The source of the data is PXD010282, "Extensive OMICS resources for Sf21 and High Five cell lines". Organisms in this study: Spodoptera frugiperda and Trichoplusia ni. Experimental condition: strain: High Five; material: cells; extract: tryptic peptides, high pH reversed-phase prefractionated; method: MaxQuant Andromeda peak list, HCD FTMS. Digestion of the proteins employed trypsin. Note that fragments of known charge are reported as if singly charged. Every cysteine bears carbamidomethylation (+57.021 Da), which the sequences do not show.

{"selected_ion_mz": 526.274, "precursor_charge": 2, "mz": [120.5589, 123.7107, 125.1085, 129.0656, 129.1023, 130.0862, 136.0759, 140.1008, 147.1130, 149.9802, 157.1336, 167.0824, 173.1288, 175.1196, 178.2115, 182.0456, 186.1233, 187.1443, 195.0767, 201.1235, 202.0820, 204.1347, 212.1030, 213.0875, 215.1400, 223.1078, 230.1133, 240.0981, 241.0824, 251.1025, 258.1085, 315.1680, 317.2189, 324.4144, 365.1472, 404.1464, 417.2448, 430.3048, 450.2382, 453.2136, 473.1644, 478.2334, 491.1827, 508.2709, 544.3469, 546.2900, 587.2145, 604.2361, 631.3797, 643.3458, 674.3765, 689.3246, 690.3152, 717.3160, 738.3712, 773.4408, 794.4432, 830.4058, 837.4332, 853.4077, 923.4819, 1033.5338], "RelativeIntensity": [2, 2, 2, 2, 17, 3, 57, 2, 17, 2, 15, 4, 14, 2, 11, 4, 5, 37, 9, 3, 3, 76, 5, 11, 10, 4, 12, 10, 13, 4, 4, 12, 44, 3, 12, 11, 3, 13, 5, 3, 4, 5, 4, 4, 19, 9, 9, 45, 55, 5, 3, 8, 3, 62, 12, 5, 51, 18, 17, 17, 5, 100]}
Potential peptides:
  QEYSNIIGK | 99%
Chemical formula: C46H74N12O16
Matched intensity: 63%
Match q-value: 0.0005
Taxon: Trichoplusia ni
Identified fragments: 204.1347: y2+, 717.3160: b6-H2O+, 136.0759: imm(Y), 631.3797: y6+, 794.4432: y7+, 604.2361: b5-H2O+, 317.2189: y3+, 544.3469: y5+, 830.4058: b7-H2O+, 129.1023: y1-H2O+, 147.1130: y1+, 241.0824: b2-NH3+, 430.3048: y4+, 365.1472: internal YSN, 315.1680: internal SNI, 230.1133: a2+, 404.1464: b3-NH3+, 240.0981: b2-H2O+, 186.1233: y2-H2O+, 478.2334: internal YSNI, 923.4819: y8+, 251.1025: internal YS, 491.1827: b4-NH3+, 258.1085: b2+, 223.1078: internal YS-CO, 202.0820: internal SN, 130.0862: y1-NH3+